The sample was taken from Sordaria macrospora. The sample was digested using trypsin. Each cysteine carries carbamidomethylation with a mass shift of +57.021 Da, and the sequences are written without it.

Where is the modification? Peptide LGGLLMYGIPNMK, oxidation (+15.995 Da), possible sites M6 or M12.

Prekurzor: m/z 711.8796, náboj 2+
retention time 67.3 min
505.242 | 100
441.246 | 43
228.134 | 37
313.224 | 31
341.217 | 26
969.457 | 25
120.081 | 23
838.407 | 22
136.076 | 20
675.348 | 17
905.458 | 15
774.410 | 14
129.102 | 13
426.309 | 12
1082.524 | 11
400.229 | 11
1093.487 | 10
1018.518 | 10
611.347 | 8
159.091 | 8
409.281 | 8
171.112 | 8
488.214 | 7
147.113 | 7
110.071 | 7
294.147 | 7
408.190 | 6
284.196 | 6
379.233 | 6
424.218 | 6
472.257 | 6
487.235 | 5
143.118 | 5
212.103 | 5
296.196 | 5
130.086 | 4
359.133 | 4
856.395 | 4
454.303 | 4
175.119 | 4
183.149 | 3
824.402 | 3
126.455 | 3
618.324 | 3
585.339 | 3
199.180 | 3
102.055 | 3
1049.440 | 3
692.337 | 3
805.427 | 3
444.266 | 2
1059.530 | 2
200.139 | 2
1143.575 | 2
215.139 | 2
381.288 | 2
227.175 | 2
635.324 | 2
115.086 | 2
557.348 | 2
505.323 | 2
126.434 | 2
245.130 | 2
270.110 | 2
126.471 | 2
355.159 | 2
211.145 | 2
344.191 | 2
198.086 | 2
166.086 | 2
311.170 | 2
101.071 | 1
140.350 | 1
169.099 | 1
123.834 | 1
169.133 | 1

y4+ at 505.242, y6+ at 675.348 and y7+ at 838.407 will fit M12 but will not fit M6. The residue carrying it is M12: LGGLLMYGIPNM[+15.9949]K.

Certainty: 0.99
Ions assigned: y1-H2O+ 129.102; y1-NH3+ 130.086; imm(Y) 136.076; a2+ 143.118; y1+ 147.113; b2+ 171.112; internal IP-CO 183.149; internal LL-CO 199.180; a3+ 200.139; internal IP 211.145; internal PN 212.103; internal LL 227.175; b3+ 228.134; internal LM 245.130; internal GLL 284.196; y2+ 294.147; a4+ 313.224; b4+ 341.217; y3-CH4SO+ 344.191; y3+ 408.190; a5+ 426.309; y4-CH4SO+ 441.246; b5+ 454.303; y4-H2O+ 487.235; y4-NH3+ 488.214; y4+ 505.242; a6+ 557.348; b6+ 585.339; y6-CH4SO+ 611.347; y5+ 618.324; y6+ 675.348; y7-CH4SO+ 774.410; b8+ 805.427; y7+ 838.407; y8-CH4SO+ 905.458; y8+ 969.457; y9+ 1082.524